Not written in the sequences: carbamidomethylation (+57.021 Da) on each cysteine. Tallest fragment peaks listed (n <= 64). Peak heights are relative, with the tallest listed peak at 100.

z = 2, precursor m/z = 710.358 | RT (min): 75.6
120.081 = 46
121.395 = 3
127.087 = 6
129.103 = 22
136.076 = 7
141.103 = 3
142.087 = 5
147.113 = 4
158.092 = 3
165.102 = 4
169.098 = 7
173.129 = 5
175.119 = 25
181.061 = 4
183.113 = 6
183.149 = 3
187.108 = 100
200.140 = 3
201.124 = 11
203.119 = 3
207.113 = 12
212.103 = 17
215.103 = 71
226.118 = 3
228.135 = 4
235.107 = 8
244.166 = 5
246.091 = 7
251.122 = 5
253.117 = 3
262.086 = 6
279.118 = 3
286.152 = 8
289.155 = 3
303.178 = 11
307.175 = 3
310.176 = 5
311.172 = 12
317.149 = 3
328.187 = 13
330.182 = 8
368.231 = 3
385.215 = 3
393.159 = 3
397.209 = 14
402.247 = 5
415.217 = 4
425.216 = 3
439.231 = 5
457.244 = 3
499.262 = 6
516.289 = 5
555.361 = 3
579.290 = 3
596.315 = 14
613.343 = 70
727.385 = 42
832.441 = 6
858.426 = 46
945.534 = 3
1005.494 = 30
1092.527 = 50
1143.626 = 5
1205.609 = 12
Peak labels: 187.108 -> a2+ | 215.103 -> b2+ | 613.343 -> y5+ | 1092.527 -> y9+ | 120.081 -> immonium F | 858.426 -> y7+ | 727.385 -> y6+ | 1005.494 -> y8+ | 175.119 -> y1+ | 212.103 -> internal NP | 596.315 -> y5-NH3+ | 397.209 -> b4-H2O+ | 328.187 -> b3+ | 207.113 -> internal SF-CO | 311.172 -> internal PNV | 1205.609 -> y10+ | 201.124 -> internal LS | 303.178 -> y2+ | 235.107 -> internal SF | 286.152 -> y2-NH3+ | 246.091 -> internal MN | 499.262 -> y4-NH3+ | 183.113 -> internal LS-H2O | 516.289 -> y4+ | 439.231 -> internal PNVQ | 251.122 -> internal FM-CO | 402.247 -> y3+ | 173.129 -> internal LS-CO | 310.176 -> b3-H2O+ | 415.217 -> b4+ | 228.135 -> internal VQ | 385.215 -> y3-NH3+ | 200.140 -> internal VQ-CO | 393.159 -> internal FMN | 158.092 -> y1-NH3+ | 425.216 -> internal NPNV | 279.118 -> internal FM
Putative IDs:
#1 DVLSFMNPNVQR (confidence 99%)
Monoisotopic mass: 1418.6976 Da | Bonds covered: 10 of 11 | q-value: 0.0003 | Protein: Chemotaxis protein CheW (cheW-1, F7IUZ1) | Location: 389-400 | Organism: Treponema denticola | Neutral mass: 1418.701 Da | Order not shown by the fragments: D1-V2

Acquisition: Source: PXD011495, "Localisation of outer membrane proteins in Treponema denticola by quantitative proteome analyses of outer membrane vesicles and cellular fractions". The specimen is from Treponema denticola ATCC 35405. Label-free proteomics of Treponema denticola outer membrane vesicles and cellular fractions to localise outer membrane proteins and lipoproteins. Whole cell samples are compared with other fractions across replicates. Sample details: strain: ATCC 35405. Proteins were subjected to digestion with trypsin. Spectra from Q Exactive, fragmentation method HCD.